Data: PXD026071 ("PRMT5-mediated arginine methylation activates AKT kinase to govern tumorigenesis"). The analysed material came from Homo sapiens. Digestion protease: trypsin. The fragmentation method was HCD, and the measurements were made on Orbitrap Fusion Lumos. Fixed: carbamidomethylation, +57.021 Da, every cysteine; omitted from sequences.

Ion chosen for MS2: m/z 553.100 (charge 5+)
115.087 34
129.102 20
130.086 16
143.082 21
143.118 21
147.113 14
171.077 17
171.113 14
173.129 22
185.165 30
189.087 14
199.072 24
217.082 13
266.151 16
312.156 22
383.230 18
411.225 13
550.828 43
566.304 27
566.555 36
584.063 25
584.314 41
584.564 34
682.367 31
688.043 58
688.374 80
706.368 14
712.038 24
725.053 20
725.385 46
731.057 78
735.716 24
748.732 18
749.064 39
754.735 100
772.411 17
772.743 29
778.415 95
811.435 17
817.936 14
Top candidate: ESLVAAESGRKPYTGDRRHPIFFK
Conf.: 0.90
Mods: none
Formula: C124H193N37O35
Intensity explained: 56%
Bonds covered: 8 of 23
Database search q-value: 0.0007
Protein's organism: Homo sapiens
Peak labels: y19^3 = 754.74, y20^3 = 778.42, y17^3 M+1 = 688.37, y18^3 = 731.06, y17^3 = 688.04, y8^2 = 550.83, AA-28 internal = 115.09, b2-18 = 199.07, b3-18 = 312.16, VA-28 internal = 143.12, AA internal = 143.08, y1-18 = 129.10, y21^3 = 811.44, y1-17 = 130.09, VA internal = 171.11, a2 = 189.09, y1 = 147.11, b4-18 = 411.23, b2 = 217.08